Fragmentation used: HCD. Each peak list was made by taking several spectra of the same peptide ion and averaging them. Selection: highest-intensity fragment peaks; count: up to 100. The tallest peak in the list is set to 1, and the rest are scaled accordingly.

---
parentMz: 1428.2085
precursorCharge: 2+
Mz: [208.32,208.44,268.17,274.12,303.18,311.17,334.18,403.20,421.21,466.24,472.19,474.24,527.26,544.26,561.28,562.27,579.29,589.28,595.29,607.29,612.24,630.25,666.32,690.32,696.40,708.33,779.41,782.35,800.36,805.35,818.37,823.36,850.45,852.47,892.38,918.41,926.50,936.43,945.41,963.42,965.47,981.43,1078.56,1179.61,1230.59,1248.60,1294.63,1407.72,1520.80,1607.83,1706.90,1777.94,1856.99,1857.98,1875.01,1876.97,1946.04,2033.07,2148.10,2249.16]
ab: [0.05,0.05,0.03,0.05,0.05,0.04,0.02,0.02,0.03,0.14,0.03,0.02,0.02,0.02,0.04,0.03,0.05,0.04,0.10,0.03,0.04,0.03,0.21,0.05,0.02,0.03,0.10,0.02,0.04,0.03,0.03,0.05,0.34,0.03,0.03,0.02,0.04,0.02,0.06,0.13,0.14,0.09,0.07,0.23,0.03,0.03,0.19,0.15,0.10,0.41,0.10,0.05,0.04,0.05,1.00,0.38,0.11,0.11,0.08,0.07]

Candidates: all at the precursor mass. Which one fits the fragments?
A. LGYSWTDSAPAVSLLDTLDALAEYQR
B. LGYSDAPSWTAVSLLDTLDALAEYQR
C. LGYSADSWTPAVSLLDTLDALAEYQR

A
b and y ion matches: 27 for A, 20 for B and 22 for C.

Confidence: 0.99
Peak annotations:
y17: 1875.01
y14: 1607.83
y7: 850.45
y10: 1179.61
y5: 666.32
y11: 1294.63
y12: 1407.72
y3: 466.24
y8: 965.47
b9-H2O: 963.42
y18: 1946.04
y19: 2033.07
y4: 595.29
y13: 1520.80
y15: 1706.90
y6: 779.41
b9: 981.43
y20: 2148.10
y21: 2249.16
y9: 1078.56
y2: 303.18
SW internal: 274.12
a5: 579.29
y17-NH3: 1857.98
b6-H2O: 690.32
b7: 823.36
y16: 1777.94
y17-H2O: 1856.99
b5-H2O: 589.28
b12: 1248.60
b5: 607.29
b8-H2O: 892.38
b4: 421.21
b12-H2O: 1230.59
PAV internal: 268.17
b7-H2O: 805.35
b6: 708.33
b4-H2O: 403.20
b3: 334.18